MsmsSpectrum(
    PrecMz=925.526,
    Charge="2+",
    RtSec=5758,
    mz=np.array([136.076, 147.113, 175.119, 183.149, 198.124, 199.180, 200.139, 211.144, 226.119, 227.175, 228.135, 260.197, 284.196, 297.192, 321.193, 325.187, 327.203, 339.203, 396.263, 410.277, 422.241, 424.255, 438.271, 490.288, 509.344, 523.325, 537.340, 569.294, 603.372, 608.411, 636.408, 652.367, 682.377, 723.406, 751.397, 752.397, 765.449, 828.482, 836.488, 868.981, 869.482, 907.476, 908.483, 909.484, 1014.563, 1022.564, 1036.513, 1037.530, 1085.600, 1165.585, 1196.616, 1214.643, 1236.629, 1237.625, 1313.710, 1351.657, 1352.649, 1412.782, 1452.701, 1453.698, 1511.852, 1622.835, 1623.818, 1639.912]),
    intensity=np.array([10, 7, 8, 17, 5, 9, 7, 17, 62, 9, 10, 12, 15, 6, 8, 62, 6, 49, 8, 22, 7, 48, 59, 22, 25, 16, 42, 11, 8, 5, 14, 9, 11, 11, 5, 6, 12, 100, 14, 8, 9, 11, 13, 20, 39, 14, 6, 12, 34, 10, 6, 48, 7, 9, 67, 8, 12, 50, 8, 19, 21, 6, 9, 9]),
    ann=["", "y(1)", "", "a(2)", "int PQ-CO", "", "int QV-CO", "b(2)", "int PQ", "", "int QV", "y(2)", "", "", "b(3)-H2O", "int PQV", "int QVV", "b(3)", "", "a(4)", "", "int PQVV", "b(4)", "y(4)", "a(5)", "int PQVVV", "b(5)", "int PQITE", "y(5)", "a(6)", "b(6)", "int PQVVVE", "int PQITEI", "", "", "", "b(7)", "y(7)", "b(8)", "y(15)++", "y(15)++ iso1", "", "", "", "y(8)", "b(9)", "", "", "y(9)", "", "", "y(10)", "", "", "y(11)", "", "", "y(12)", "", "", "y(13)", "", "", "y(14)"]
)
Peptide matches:
- LPQVVVEAWPQITEIK, probability 99%
Mods: none
Molecular formula: C87H140N20O24
Theoretical neutral mass: 1849.0349 Da
From protein: ParB-like partition protein (Pden_5036, A1BC52)
Protein's organism: Paracoccus denitrificans
Measured neutral mass: 1849.037 Da

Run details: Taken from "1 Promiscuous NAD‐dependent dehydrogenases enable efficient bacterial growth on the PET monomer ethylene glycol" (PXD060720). Biological source: Paracoccus denitrificans SD1. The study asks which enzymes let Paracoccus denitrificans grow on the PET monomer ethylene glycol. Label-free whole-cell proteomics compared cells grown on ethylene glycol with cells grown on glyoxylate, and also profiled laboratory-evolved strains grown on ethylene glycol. Sample details: material: cells. Peptides were generated by digestion with trypsin. Spectra from Orbitrap Exploris 480, fragmentation method HCD.